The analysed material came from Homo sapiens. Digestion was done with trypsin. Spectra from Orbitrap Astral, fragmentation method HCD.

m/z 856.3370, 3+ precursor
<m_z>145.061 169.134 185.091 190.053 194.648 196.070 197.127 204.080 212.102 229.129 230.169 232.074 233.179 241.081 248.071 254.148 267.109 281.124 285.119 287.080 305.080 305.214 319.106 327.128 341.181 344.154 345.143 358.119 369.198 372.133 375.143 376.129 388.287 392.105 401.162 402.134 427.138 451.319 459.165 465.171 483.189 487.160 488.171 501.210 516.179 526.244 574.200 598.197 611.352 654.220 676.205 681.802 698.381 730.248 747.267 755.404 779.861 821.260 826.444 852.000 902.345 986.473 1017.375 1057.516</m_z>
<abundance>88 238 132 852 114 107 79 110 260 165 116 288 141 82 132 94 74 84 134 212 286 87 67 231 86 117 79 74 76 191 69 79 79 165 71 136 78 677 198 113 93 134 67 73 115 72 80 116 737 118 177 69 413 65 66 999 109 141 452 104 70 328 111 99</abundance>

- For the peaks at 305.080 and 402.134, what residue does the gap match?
  The gap amounts to 97.054; the matching residue is proline (P) at residue mass 97.053.

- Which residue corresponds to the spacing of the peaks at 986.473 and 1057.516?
  The difference is 71.043, which corresponds to alanine (A), residue mass 71.037.

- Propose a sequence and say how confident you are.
  [+42.0106]-M[+15.9949]DPNC[+57.0215]SC[+57.0215]SPVGSC[+57.0215]AC[+57.0215]AGSC[+57.0215]K[+304.2071]
Posterior probability: 0.99

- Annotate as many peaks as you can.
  [(145.061, "int. GS"), (169.134, "int. PV-28"), (185.091, "int. SP"), (190.053, "b1"), (197.127, "int. PV"), (204.080, "int. C[+57.0215]A-28"), (212.102, "int. PN"), (232.074, "int. C[+57.0215]A"), (241.081, "b2-64"), (248.071, "int. C[+57.0215]S"), (254.148, "int. PVG"), (305.080, "b2"), (305.214, "tag ion"), (319.106, "int. SC[+57.0215]A"), (327.128, "int. DPN"), (341.181, "y3-17^2"), (369.198, "y4-18^2"), (372.133, "int. PNC[+57.0215]"), (376.129, "int. GSC[+57.0215]A"), (392.105, "int. C[+57.0215]AC[+57.0215]"), (402.134, "b3"), (451.319, "y1"), (459.165, "int. PNC[+57.0215]S"), (487.160, "int. DPNC[+57.0215]"), (501.210, "int. PVGSC[+57.0215]"), (516.179, "b4"), (611.352, "y2"), (676.205, "b5"), (698.381, "y3"), (755.404, "y4"), (826.444, "y5"), (986.473, "y6"), (1057.516, "y7")]

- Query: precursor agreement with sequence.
  The theoretical value, m/z 856.3409, yields a relative error of -4.6 ppm.

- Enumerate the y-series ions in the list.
  y1, y2, y3, y4, y5, y6 and y7.